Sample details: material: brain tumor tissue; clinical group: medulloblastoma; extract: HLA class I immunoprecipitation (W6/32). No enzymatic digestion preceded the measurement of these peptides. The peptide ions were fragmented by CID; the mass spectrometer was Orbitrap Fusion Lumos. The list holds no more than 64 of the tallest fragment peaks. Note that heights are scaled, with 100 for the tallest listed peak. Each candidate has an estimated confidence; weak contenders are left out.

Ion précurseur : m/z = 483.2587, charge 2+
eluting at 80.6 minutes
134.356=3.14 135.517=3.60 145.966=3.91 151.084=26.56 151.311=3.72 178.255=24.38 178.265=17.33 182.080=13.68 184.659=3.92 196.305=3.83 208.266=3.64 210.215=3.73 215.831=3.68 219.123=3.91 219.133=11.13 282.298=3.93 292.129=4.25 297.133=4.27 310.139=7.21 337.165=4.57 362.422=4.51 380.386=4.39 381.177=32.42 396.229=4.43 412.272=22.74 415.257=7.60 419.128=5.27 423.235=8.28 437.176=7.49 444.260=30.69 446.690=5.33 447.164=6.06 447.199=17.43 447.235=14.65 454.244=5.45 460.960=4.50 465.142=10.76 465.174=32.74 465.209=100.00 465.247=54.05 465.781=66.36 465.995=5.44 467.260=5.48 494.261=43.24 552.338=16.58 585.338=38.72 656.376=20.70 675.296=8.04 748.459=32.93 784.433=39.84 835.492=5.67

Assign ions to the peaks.
182.080 y1; 310.139 y2; 381.177 y3; 494.261 y4; 585.338 b6; 656.376 b7; 784.433 b8; 292.129 y2-H2O; 454.244 b5-H2O

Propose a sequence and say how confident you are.
GPFGLIAQY [0.99]

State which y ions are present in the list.
y1, y2, y3 and y4.

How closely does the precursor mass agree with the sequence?
The error is +1.1 ppm relative to the theoretical m/z of 483.2582.

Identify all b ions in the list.
b6, b7 and b8.